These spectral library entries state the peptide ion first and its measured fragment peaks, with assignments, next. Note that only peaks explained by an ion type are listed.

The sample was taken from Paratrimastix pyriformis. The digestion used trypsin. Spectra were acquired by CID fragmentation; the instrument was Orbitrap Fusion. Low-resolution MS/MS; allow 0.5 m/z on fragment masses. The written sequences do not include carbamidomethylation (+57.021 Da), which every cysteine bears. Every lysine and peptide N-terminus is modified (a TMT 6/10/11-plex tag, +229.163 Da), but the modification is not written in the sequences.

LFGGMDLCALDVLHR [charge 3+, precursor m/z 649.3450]
213.12 (7.1) y3(2+)
312.21 (21.0) y2
343.24 (6.7) b1
376.74 (26.9) y6(2+)
412.34 (11.6) y7(2+)
425.28 (44.2) y3
473.36 (100.0) b7-18(2+)
482.43 (47.7) b7(2+)
490.39 (16.0) b2
492.27 (22.1) y8(2+)
524.37 (38.1) y4
525.34 (11.9) y4 M+1
547.23 (8.6) b3
562.46 (18.5) b8(2+)
604.28 (22.0) b4
606.33 (7.6) y10(2+)
639.28 (79.6) y5
735.35 (24.0) b5
736.39 (9.5) b5 M+1
752.40 (54.6) y6
753.40 (28.4) y6 M+1
823.44 (59.1) y7
824.52 (34.5) y7 M+1
850.36 (93.1) b6
851.37 (56.9) b6 M+1
886.92 (40.9) b14(2+)
963.53 (57.0) b7
964.52 (30.9) b7 M+1
983.50 (31.1) y8
984.44 (17.1) y8 M+1
1123.57 (12.9) b8
1124.44 (6.1) b8 M+1
1194.66 (14.2) b9
1195.60 (11.2) b9 M+1
Posterior probability: 99%

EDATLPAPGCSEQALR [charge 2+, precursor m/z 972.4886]
474.34 (27.2) b2
487.28 (4.0) y4
545.24 (9.8) b3
618.33 (4.4) a4
628.30 (8.3) b4-18
646.28 (28.4) b4
647.31 (3.9) b4 M+1
731.38 (11.0) a5
741.28 (15.2) b5-18
742.37 (1.7) b5-18 M+1
759.47 (44.3) b5
856.41 (3.3) b6
863.37 (2.7) y7
920.36 (2.5) y8
927.53 (23.8) b7
963.56 (12.5) prec-18(2+)
1000.42 (2.3) y9-17
1017.66 (31.6) y9
1088.55 (2.7) y10
1168.62 (3.1) y11-17
1185.65 (100.0) y11
1186.67 (18.0) y11 M+1
1298.76 (16.6) y12
1299.77 (2.6) y12 M+1
1399.84 (8.5) y13
1457.80 (3.4) b12
1470.82 (18.7) y14
1471.74 (4.3) y14 M+1
1769.89 (2.3) b15
1770.98 (1.1) b15 M+1
Posterior probability: 99%

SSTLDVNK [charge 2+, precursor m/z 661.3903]
289.26 (2.5) a1
317.21 (8.2) b1
376.31 (16.9) y1 or a2
404.28 (5.9) b2
473.22 (4.1) y2-17
477.40 (4.5) a3
487.30 (3.1) b3-18
490.36 (20.1) y2
505.21 (10.9) b3
572.35 (2.8) y3-17
589.35 (86.8) y3
590.29 (8.3) y3 M+1
600.32 (3.2) b4-18
618.29 (13.1) b4
652.51 (61.6) prec-18(2+)
704.39 (20.3) y4
705.43 (1.7) y4 M+1
715.34 (2.2) b5-18
733.34 (100.0) b5
734.41 (5.5) b5 M+1
817.45 (13.7) y5
832.43 (12.8) b6
918.58 (11.3) y6
946.55 (10.1) b7
947.51 (4.1) b7 M+1
1005.69 (13.8) y7
Posterior probability: 99%

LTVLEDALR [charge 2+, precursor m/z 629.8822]
315.29 (7.7) a1
342.32 (3.1) y3-17
343.31 (16.1) b1
359.32 (74.3) y3
360.25 (2.3) y3 M+1
444.30 (10.6) b2
474.22 (25.1) y4
475.07 (2.9) y4 M+1
525.32 (2.7) b3-18
543.39 (19.2) b3
603.30 (4.5) y5
604.43 (1.5) y5 M+1
620.89 (24.7) prec-18(2+)
656.44 (17.5) b4
657.56 (1.6) b4 M+1
716.32 (10.8) y6
785.46 (26.9) b5
786.54 (1.9) b5 M+1
882.39 (2.1) b6-18
900.57 (100.0) b6
901.49 (2.4) b6 M+1
916.59 (35.3) y8
971.62 (25.2) b7
1084.75 (15.6) b8
1085.67 (2.4) b8 M+1
Posterior probability: 99%